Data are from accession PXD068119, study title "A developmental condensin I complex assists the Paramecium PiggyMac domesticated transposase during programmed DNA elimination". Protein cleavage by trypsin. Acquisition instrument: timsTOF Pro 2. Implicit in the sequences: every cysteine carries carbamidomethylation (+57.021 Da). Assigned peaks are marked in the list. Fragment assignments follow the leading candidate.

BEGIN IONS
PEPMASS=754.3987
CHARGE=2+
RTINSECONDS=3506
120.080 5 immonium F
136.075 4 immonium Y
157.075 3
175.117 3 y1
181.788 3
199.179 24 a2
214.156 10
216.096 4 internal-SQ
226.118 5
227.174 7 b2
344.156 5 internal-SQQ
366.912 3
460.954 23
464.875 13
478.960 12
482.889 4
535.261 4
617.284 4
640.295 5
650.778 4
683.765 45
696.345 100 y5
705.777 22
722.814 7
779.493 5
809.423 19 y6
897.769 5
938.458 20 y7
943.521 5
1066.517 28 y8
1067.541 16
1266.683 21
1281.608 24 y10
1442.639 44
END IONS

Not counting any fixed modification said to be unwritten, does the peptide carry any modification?
The answer is no.

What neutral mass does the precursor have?
First m/z − 1.00728, then × 2: 1506.783 Da.

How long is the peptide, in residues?
Length: 12 residues.

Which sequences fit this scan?
LISQQEIPNFYR, probability 99%